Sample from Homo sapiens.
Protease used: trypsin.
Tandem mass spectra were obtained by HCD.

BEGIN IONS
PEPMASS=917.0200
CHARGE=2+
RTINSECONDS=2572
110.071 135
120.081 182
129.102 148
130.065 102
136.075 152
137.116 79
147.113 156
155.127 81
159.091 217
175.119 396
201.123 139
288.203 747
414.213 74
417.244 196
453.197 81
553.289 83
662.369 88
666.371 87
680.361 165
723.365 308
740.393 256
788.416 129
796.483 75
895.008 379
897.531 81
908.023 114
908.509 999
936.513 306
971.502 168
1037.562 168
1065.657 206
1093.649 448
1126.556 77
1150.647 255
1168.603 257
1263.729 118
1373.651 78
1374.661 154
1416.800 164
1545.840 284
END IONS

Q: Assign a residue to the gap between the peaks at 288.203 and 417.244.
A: Gap 129.041: glutamate (E), residue mass 129.043.

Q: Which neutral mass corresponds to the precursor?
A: Neutral mass = 2 × (m/z − 1.00728) = 1832.025 Da.

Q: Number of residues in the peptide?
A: The peptide is 15 residues long.

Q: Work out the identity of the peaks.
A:
mz,ion
175.119,y1
288.203,y2
417.244,y3
740.393,y6
936.513,y8
1037.562,y9
1150.647,y10
1263.729,y11
796.483,b6
897.531,b7
1093.649,b9
1416.800,b12
1545.840,b13
723.365,y6-17
553.289,b4-17
666.371,b5-17
1065.657,a9
908.023,p-18^2+
908.509,p-17^2+
414.213,internal LYH
453.197,internal PPEE
110.071,H immonium
136.075,Y immonium

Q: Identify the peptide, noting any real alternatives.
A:
1) RLYHILTPVPPEELR - secure

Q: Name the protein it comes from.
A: Polynucleotide 5'-hydroxyl-kinase NOL9 (NOL9, Q5SY16), residues 619 to 633.

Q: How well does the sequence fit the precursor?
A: Error -2.9 ppm vs. calculated m/z 917.0227.

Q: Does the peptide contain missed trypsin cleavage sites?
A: 1, C-terminal to R1.

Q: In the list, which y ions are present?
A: y1, y2, y3, y6, y8, y9, y10 and y11.